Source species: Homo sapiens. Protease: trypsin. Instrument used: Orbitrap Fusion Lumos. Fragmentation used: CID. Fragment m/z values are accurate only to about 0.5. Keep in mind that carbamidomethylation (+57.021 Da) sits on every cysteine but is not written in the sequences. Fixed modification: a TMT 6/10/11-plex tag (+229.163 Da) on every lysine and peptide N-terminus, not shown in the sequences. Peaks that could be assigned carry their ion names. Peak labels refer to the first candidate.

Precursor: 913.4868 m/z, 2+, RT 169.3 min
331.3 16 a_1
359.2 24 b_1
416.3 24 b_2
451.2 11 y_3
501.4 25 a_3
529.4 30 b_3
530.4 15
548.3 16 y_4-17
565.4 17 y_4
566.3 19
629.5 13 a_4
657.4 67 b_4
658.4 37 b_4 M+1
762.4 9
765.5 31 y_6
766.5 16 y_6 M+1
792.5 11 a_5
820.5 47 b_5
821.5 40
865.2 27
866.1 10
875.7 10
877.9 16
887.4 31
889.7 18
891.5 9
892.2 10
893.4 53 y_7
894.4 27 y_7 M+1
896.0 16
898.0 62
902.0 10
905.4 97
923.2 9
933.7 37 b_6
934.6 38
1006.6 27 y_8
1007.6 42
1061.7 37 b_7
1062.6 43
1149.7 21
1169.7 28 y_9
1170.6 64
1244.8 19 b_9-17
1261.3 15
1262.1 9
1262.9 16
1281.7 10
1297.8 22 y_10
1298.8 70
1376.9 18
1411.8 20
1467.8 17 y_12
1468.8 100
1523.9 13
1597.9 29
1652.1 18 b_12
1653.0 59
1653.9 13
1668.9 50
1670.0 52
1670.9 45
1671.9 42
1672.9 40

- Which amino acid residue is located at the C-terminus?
  It is arginine (R).

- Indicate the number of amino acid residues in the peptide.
  It has 13 residues.

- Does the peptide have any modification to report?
  No modifications to list.

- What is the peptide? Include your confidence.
  EGLQYLQSLNFER
Posterior probability: 99%
Next best: none

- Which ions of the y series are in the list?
  y3, y4, y6, y7, y8, y9, y10 and y12.